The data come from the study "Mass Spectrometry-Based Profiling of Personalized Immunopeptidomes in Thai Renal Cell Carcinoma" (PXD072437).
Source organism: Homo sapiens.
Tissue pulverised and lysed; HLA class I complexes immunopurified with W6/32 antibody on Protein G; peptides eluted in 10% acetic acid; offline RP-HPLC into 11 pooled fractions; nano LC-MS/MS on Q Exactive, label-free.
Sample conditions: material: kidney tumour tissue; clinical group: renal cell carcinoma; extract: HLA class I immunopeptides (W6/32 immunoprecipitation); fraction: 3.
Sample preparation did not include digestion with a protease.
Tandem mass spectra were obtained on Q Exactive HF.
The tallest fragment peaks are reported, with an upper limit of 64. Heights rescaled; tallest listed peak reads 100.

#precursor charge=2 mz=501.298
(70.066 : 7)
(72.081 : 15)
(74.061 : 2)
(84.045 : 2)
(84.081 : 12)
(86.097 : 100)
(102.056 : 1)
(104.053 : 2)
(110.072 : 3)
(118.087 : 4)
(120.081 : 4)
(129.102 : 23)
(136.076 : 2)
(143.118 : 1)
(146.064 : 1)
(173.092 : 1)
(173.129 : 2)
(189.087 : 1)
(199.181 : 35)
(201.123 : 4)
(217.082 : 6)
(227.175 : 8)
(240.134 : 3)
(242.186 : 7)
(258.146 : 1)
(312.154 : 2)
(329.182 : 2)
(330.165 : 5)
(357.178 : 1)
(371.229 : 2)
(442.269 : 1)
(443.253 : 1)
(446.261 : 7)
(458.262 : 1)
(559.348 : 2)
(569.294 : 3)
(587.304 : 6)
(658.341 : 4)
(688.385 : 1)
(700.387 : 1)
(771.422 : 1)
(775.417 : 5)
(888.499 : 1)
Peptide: IISELVQTV, probability 0.90; alternatively ILSEIKEAV, probability 0.05
Formula: C45H80N10O15
Calculated mass: 1000.5805 Da
Matched intensity: 69%
Bond coverage: 6 of 8
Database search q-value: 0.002
Protein match: Tissue alpha-L-fucosidase (FUCA1, P04066)
Position in protein: 321-329
Species: Homo sapiens
Measured neutral mass: 1000.581 Da
Peak assignments under the best match: y1 at 118.087, y4 at 446.261, y5 at 559.348, y6 at 688.385, y7 at 775.417, y8 at 888.499, b2 at 227.175, b4 at 443.253, y2-H2O at 201.123, y3-H2O at 329.182, y3-NH3 at 330.165, a2 at 199.181, int. SE-CO at 189.087, int. SE at 217.082, int. LVQT at 442.269, imm V at 72.081, imm T at 74.061, imm E-H2O at 84.045, imm L/I at 86.097, imm E at 102.056